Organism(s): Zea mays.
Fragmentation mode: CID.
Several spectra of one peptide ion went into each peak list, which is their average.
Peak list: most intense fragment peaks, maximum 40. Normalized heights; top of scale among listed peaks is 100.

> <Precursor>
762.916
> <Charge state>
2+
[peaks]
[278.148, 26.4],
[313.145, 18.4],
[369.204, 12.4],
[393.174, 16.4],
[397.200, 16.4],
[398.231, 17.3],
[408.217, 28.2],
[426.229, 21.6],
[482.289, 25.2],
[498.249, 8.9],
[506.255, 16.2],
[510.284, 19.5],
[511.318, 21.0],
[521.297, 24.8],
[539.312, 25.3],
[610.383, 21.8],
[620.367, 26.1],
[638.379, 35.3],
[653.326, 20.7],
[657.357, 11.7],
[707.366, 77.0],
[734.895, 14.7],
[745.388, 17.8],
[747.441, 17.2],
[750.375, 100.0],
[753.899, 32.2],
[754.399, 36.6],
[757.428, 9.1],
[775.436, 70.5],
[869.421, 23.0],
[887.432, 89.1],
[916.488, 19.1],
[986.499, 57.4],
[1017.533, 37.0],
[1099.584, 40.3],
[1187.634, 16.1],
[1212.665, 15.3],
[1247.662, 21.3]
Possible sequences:
1) GPGTLLVHPFLDMK, almost certain
Modified residues: none | Intensity explained: 81% | Bond coverage: 10 of 13
Fragment matches:
y(2): 278.15
b(4): 313.15
int(PGTL): 369.20
y(3): 393.17
a(5): 398.23
b(5)-H2O: 408.22
b(5): 426.23
int(PGTLL): 482.29
y(4): 506.26
b(10)²⁺: 510.28
a(6): 511.32
b(6)-H2O: 521.30
b(6): 539.31
a(7): 610.38
b(7)-H2O: 620.37
b(7): 638.38
y(5): 653.33
y(11)²⁺: 657.36
a(8): 747.44
y(6): 750.38
precursor-H2O²⁺: 753.90
precursor-NH3²⁺: 754.40
b(8)-H2O: 757.43
b(8): 775.44
y(7)-H2O: 869.42
y(7): 887.43
y(8): 986.50
y(9): 1099.58
y(10): 1212.67
b(12): 1247.66